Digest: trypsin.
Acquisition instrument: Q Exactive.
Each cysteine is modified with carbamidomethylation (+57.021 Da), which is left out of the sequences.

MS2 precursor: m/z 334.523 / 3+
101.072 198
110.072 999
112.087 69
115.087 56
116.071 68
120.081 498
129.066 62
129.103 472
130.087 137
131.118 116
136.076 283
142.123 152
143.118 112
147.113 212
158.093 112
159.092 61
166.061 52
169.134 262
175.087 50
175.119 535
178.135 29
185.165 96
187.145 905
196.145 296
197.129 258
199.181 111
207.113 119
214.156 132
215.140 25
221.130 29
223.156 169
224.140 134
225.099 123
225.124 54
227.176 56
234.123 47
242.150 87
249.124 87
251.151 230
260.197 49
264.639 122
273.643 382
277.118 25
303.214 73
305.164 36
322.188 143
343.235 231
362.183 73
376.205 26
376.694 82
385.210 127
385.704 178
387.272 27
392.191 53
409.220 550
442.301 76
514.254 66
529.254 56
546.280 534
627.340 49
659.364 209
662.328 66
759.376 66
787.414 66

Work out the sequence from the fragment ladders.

The 3+ precursor at m/z 334.523 corresponds to a neutral mass of 1000.547 Da.

y ladder (C-terminus first), start = water + proton (19.018):
y1 175.119: +156.101 = R
y2 322.188: +147.069 = F
y3 409.220: +87.032 = S
y4 546.280: +137.060 = H
y5 659.364: +113.084 = L/I
Last y ion to MH+: 342.19 = perhaps R + W (order unknown)

Partial sequence: [gap 342.19]LHSFR. L = Leu or Ile.

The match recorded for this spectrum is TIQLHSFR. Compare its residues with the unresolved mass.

The gap of 342.19 is TIQ, calculated 342.190.
The whole peptide comes to 1000.545 Da, against 1000.547 measured.

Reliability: 0.99
Peak annotations:
110.072	immonium H
187.145	a2
409.220	y3
175.119	y1
546.280	y4
120.081	immonium F
273.643	y4(2+)
197.129	b2-H2O
251.151	int(LH)
659.364	y5
101.072	immonium Q
385.704	y6-NH3(2+)
223.156	int(LH-CO)
322.188	y2
214.156	int(IQ-CO)
385.210	y6-H2O(2+)
225.099	int(HS)
264.639	y4-H2O(2+)
158.093	y1-NH3
242.150	int(IQ)
112.087	immonium R-NH3
529.254	y4-NH3
392.191	y3-NH3
305.164	y2-NH3
215.140	b2